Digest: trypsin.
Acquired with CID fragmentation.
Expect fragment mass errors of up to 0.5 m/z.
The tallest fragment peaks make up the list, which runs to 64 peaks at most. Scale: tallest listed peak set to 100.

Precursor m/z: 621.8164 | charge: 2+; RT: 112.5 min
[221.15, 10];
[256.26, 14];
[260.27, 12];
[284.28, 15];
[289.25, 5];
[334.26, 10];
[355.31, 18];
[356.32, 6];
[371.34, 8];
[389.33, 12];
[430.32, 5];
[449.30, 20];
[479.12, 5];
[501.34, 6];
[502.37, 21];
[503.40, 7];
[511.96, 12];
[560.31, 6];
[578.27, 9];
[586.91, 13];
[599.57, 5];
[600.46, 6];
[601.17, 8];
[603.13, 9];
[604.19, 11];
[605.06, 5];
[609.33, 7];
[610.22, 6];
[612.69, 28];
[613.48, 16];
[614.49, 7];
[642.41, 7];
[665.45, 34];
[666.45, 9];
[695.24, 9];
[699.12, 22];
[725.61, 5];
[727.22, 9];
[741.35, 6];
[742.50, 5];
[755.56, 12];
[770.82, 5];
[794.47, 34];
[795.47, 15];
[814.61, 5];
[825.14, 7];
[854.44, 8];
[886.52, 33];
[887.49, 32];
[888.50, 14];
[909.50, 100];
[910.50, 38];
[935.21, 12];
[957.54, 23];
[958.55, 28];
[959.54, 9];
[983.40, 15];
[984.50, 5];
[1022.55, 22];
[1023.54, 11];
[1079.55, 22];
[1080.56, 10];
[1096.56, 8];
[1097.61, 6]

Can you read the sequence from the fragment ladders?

For the precursor at m/z 621.8164 in charge state 2+, the neutral mass is 1241.618 Da.

The y-ion series, read from the C-terminus, with a start of 19.018 (water plus a proton):
y2 260.27: +241.25 = a gap (could be K/Q + L/I, in either order)
y3 389.33: +129.06 = E
y4 502.37: +113.04 = L/I
y5 665.45: +163.08 = Y
y6 794.47: +129.02 = E
y7 909.50: +115.03 = D
y8 1022.55: +113.05 = L/I
y9 1079.55: +57.00 = G
From the final y ion to the whole peptide (MH+): 163.08 = Y

Reading the b ions from the N-terminus, with a proton (1.007) as the start:
b2 221.15: +220.14 = a gap (could be G + Y, in either order)
b3 334.26: +113.11 = L/I
b4 449.30: +115.04 = D
b5 578.27: +128.97 = E
b6 741.35: +163.08 = Y
b7 854.44: +113.09 = L/I
b8 983.40: +128.96 = E
b9 1096.56: +113.16 = L/I
From the final b ion to the whole peptide (MH+ minus water): 128.05 = K/Q

Sequence matched: YGIDEYLEIK (theoretical mass 1241.618 Da). Telling L from I or K from Q takes more than these masses.

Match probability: 0.99
Fragment ions: b2+ 221.15; y2+ 260.27; b3+ 334.26; y3-H2O+ 371.34; y3+ 389.33; b4+ 449.30; y4+ 502.37; y4+ 13C 503.40; y8++ 511.96; b5-H2O+ 560.31; b5+ 578.27; precursor-H2O++ 612.69; y5+ 665.45; y5+ 13C 666.45; b6+ 741.35; y6+ 794.47; y6+ 13C 795.47; b7+ 854.44; y7+ 909.50; y7+ 13C 910.50; b8+ 983.40; b8+ 13C 984.50; y8+ 1022.55; y8+ 13C 1023.54; y9+ 1079.55; y9+ 13C 1080.56; b9+ 1096.56; b9+ 13C 1097.61